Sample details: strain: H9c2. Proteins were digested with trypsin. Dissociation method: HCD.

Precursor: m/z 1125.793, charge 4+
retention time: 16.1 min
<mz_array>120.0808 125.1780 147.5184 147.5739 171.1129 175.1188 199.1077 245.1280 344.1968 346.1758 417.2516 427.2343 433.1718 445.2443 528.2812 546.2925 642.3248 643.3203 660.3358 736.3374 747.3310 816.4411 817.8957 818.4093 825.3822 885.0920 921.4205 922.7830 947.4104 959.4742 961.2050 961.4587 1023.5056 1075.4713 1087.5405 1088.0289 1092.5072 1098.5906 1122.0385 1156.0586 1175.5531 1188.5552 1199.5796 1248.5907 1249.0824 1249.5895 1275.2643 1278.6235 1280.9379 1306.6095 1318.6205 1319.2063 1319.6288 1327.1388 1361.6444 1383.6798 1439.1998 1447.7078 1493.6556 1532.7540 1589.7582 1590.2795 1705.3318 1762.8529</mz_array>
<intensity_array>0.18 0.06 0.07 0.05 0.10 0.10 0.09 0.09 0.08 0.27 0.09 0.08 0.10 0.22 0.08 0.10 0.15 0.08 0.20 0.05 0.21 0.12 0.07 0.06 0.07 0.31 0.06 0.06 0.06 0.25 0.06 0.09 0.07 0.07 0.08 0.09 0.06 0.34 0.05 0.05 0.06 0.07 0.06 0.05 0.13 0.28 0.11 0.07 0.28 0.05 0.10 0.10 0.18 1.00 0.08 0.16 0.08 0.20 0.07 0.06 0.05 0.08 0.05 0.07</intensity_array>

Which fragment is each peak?
y1 175.1188 | y13^2+ 817.8957 | y16^2+ 959.4742 | y17^2+ 1023.5056 | y18^2+ 1087.5405 | y19^2+ 1156.0586 | y20^2+ 1199.5796 | y23^2+ 1327.1388 | y23^3+ 885.0920 | y24^2+ 1383.6798 | y24^3+ 922.7830 | y25^2+ 1447.7078 | y27^2+ 1532.7540 | y33^3+ 1248.5907 | y34^3+ 1280.9379 | b2 199.1077 | b3 346.1758 | b4 445.2443 | b5 546.2925 | b6 660.3358 | b10 1092.5072 | b14 1493.6556 | y23-NH3^2+ 1318.6205 | y25-NH3^2+ 1439.1998 | b4-H2O 427.2343 | b5-H2O 528.2812 | b6-H2O 642.3248 | b10-NH3 1075.4713 | a2 171.1129 | a4 417.2516 | int(PF) 245.1280 | int(PFV) 344.1968 | int(PGYD) 433.1718 | F immonium 120.0808

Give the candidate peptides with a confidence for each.
#1 TPFVTNPGYDTENGIQLPGTSHQQPSVGQQMIFEEHGFRR - firm

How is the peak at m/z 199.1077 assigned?
It is b2 at m/z 199.1077: the first 2 residues (TP), charge 1+.